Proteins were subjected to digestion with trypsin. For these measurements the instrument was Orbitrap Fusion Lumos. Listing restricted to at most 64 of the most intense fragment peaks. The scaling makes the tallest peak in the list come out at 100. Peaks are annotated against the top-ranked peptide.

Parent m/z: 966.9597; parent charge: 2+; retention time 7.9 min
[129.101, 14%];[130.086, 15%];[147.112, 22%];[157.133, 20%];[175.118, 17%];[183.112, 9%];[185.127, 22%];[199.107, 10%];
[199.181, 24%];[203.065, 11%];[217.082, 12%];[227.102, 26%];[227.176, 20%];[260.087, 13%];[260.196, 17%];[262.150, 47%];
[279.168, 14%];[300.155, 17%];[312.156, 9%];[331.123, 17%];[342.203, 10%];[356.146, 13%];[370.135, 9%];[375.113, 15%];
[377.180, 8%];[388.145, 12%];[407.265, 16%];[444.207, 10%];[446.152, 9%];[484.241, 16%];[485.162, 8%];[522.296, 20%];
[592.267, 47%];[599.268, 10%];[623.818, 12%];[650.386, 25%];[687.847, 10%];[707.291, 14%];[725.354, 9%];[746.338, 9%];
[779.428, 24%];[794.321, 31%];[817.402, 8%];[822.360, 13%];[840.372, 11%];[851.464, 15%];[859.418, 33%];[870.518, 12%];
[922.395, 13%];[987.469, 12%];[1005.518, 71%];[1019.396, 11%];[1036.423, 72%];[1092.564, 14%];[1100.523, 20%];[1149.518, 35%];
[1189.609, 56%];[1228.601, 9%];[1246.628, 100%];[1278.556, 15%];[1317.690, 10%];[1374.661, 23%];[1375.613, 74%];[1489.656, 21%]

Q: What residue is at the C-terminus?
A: That is lysine (K).

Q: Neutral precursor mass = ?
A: 1931.905 Da, the result of (m/z minus 1.00728) times 2.

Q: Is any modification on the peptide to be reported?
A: No modifications to list.

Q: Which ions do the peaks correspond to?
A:
y1	147.112
y2	260.196
y3	407.265
y4	522.296
y5	650.386
y6	779.428
y8	1005.518
y9	1092.564
y10	1189.609
y11	1246.628
y11^2	623.818
y13^2	687.847
b2	185.127
b3	300.155
b5	444.207
y1-18	129.101
y1-17	130.086
a2	157.133
int(DSG)	260.087
int(ADSG)	331.123
int(PEE)	356.146
int(DSGD)	375.113
int(PEEK)	484.241
int(PEEKD)	599.268
int(PEEKDF)	746.338

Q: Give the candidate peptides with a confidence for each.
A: LADSGDGAGPSPEEKDFLK, 0.99

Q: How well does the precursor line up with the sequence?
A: Error -3.3 ppm vs. calculated m/z 966.9629.

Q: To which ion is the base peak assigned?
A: That peak, m/z 1246.628, is y11: the last 11 residues (GPSPEEKDFLK), charge 1+.

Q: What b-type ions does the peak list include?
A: b2, b3 and b5.

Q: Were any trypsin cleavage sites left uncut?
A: Cleavage did not occur after K15; the total is 1.